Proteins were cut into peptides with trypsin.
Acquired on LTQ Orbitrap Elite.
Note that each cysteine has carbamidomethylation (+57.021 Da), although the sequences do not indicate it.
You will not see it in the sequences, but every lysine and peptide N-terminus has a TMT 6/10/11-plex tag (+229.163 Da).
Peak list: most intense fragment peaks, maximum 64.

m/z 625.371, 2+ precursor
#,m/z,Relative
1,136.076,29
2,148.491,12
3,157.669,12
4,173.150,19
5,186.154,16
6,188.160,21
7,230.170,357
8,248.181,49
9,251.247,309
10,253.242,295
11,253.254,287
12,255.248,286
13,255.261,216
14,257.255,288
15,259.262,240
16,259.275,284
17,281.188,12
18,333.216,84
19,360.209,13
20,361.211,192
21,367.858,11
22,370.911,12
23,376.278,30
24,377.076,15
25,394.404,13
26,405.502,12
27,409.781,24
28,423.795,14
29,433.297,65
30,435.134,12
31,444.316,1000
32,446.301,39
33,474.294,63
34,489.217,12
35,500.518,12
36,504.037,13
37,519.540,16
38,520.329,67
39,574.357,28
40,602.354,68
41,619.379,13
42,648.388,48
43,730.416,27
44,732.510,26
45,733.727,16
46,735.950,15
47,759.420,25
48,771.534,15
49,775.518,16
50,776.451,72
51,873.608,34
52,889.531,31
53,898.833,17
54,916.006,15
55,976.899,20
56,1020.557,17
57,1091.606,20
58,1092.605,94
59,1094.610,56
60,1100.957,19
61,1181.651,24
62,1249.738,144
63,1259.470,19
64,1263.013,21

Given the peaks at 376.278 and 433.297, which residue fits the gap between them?
Observed difference: 57.019. Matching residue: glycine (G). Residue mass: 57.021.

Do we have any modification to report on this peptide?
No modifications to list.

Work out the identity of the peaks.
230.170 [intact tag]; 333.216 [a1]; 361.211 [b1]; 376.278 [y1]; 433.297 [y2]; 446.301 [a2]; 474.294 [b2]; 520.329 [y3]; 574.357 [a3]; 602.354 [b3]; 648.388 [y4]; 730.416 [b4]; 759.420 [y5-NH3]; 776.451 [y5]; 889.531 [y6]; 1249.738 [parent]

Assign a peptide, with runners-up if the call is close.
MIQQSGK
Chance of being right: 0.99
Competing matches: nothing close

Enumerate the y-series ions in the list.
y1, y2, y3, y4, y5 and y6.

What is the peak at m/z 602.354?
m/z 602.354 is due to b3, that is, the first 3 residues (MIQ), charge 1+.

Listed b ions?
b1, b2, b3 and b4.

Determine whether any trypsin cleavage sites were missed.
No.